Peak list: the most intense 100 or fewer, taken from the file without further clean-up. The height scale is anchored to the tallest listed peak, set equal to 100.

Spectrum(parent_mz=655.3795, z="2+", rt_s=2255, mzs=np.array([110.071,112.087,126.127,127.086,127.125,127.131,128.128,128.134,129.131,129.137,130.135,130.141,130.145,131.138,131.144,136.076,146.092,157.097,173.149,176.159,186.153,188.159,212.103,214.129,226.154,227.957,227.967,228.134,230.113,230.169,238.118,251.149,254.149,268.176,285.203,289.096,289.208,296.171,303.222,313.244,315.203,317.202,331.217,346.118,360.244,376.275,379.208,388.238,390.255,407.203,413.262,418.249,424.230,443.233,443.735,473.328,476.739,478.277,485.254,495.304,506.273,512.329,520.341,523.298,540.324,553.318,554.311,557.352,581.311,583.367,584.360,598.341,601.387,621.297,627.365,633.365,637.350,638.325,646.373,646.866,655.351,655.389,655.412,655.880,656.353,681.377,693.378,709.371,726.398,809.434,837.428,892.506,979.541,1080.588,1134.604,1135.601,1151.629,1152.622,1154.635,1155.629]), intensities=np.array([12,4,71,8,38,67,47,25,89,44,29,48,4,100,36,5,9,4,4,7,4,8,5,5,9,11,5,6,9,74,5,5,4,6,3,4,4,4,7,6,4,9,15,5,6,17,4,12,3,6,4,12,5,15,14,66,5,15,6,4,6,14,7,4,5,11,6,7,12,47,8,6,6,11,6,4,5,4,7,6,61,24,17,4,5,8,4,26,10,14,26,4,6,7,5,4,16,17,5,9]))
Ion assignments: 376.275 y1; 473.328 y2; 601.387 y3; 892.506 y5; 979.541 y6; 331.217 b1; 418.249 b2; 581.311 b3; 709.371 b4; 837.428 b5; 584.360 y3-17; 303.222 a1; 390.255 a2; 553.318 a3; 681.377 a4; 809.434 a5; 646.373 parent-18^2; 646.866 parent-17^2; 136.076 Y immonium; 230.169 intact tag; 126.127 reporter; 127.125 reporter; 127.131 reporter; 128.128 reporter; 128.134 reporter; 129.131 reporter; 129.137 reporter; 130.135 reporter; 130.141 reporter; 130.145 reporter; 131.138 reporter; 131.144 reporter
Likeliest peptide: [+229.1629]-TSYQQPK[+229.1629]
Reliability: very high
Precursor mass error: +0.1 ppm; Explained intensity: 62%; Backbone bonds with an ion: 6 of 6

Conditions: Source organism: Drosophila melanogaster. Recorded for this sample: material: embryos; time: 18-24 h after egg laying; extract: anti-HA immunoprecipitation; mixed conditions: BRWD3-HA IP and Oregon-R control IP, 3 replicates each. Enzyme used for proteolysis: trypsin. Acquired on Orbitrap Fusion with HCD.